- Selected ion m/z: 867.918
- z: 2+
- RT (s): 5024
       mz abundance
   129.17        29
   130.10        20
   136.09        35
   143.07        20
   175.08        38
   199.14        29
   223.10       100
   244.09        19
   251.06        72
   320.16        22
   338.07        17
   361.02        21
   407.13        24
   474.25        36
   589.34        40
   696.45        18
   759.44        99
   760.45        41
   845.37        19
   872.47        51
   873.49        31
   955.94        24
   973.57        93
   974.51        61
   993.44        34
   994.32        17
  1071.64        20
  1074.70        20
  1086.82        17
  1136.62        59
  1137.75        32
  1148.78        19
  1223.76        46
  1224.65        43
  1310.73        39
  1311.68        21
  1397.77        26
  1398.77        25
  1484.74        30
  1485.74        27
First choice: SYSSSSYTLGIDLWR - 99%
Modified residues: none
Chemical formula: C78H115N19O26
Calculated mass: 1733.8261 Da
Intensity explained: 80%
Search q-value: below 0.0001
Source protein: Phosphodiesterase (Pde4b, B1AWC9)
Order not shown by the fragments: S1-Y2, G10-I11
Peak assignments: 136.09 [Y immonium], 175.08 [y1], 223.10 [a2], 251.06 [b2], 320.16 [b3-H2O], 338.07 [b3], 361.02 [y2], 407.13 [b4-H2O], 474.25 [y3], 589.34 [y4], 759.44 [y6], 760.45 [y6 13C], 845.37 [b8-H2O], 872.47 [y7], 873.49 [y7 13C], 973.57 [y8], 974.51 [y8 13C], 1136.62 [y9], 1137.75 [y9 13C], 1223.76 [y10], 1224.65 [y10 13C], 1310.73 [y11], 1311.68 [y11 13C], 1397.77 [y12], 1398.77 [y12 13C], 1484.74 [y13], 1485.74 [y13 13C]

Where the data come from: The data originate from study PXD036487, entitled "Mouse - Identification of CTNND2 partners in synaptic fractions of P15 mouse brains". Taxon: Mus musculus. Conditions of this sample: strain: Swiss; material: brain synaptic membrane fraction; time: postnatal day 15. Protein cleavage by trypsin. Setup: Orbitrap Fusion, HCD. Fragment masses are of low resolution, good to about 0.5 m/z.